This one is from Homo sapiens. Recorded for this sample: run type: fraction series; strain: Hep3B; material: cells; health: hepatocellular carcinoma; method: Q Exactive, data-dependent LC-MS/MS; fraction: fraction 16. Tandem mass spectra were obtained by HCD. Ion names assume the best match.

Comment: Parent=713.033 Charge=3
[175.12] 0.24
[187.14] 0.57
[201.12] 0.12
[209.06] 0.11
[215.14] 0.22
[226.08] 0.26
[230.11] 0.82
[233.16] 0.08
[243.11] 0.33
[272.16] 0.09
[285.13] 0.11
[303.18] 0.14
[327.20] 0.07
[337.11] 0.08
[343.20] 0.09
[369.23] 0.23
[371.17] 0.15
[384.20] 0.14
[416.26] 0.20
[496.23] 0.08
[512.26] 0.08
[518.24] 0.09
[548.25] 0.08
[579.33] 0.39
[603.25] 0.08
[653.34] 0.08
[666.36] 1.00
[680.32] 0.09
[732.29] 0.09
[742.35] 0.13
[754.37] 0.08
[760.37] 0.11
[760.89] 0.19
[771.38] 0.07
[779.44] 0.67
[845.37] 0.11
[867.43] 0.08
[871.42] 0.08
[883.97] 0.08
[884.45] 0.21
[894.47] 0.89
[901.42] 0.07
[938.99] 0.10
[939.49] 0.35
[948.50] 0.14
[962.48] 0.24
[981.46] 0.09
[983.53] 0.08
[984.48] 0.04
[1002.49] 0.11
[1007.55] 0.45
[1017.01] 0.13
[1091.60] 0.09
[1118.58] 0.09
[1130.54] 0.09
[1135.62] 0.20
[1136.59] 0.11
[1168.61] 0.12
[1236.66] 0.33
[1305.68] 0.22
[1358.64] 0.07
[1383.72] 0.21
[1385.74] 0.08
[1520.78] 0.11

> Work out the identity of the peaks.
y1 +R = 175.12, y2 +Q = 303.18, y3 +L = 416.26, y4 +Y = 579.33, y5 +S = 666.36, y6 +L = 779.44, y7 +D = 894.47, y8 +L = 1007.55, y9 +Q = 1135.62, y10 +T = 1236.66, y11 +F = 1383.72, y12 +H = 1520.78, y12++ = 760.89, y14++ +FV = 883.97, b2 +NQ = 243.11, b3 +Q = 371.17, b4 +F = 518.24, b6 +VH = 754.37, b7 +F = 901.42, b8 +T = 1002.49, b9 +Q = 1130.54, b11 +LD = 1358.64, y9-NH3 = 1118.58, y15-H2O++ = 938.99, y15-NH3++ = 939.49, b2-NH3 = 226.08, b13-NH3++ = 771.38, int. LS = 201.12, int. TQ = 230.11, int. HF = 285.13, int. TQL = 343.20, int. FVH = 384.20, int. QFVH = 512.26

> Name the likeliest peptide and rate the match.
NQQFVHFTQLDLSYLQR
Confidence in the match: very high

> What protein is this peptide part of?
Alpha-1,3-mannosyl-glycoprotein 2-beta-N-acetylglucosaminyltransferase (MGAT1, P26572), residues 335 to 351.

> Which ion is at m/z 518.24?
The ion b4 accounts for m/z 518.24: the first 4 residues (NQQF), charge 1+.

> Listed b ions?
b2, b3, b4, b6, b7, b8, b9 and b11.

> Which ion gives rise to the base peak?
What appears at m/z 666.36 is y5, namely the last 5 residues (SYLQR), charge 1+.